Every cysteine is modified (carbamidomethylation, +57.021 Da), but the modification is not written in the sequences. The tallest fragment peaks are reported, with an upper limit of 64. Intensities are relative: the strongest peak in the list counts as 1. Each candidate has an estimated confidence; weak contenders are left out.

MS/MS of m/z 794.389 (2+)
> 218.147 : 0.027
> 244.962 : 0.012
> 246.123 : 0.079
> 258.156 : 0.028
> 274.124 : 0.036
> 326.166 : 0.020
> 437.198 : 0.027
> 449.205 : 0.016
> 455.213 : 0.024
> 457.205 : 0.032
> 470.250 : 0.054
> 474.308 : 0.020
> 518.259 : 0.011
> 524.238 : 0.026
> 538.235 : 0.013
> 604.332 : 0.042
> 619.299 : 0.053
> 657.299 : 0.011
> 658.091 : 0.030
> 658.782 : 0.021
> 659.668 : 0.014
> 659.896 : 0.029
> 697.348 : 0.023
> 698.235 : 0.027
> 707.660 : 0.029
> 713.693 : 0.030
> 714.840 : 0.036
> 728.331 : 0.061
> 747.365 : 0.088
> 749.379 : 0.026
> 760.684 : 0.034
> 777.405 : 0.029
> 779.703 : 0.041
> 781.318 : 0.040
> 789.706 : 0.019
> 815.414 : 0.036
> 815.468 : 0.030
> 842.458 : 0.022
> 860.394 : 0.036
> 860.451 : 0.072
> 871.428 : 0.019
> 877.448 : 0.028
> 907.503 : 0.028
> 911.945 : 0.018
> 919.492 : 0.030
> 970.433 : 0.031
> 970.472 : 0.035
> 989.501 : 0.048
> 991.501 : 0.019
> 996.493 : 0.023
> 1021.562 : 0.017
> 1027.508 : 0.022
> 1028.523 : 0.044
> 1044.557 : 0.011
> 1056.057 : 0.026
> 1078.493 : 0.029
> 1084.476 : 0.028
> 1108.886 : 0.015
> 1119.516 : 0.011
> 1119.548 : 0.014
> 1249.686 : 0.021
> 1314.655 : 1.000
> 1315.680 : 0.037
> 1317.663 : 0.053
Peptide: SWPVEEIQDSIER
Reliability: almost certain
Modifications: none; Formula: C69H106N18O25; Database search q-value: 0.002
Interpreted peaks:
  246.123 a2
  455.213 internal PVEE
  619.299 y5
  728.331 b6
  747.365 y6
  860.451 y7
  989.501 y8
  1084.476 b9
  1314.655 y11

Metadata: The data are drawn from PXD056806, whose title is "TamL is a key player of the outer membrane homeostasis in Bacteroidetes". Organism: Flavobacterium johnsoniae. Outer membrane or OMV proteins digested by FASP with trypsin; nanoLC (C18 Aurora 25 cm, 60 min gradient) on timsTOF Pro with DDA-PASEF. Recorded for this sample: medium: CYE medium. Digestion protease: trypsin. Instrument | timsTOF Pro.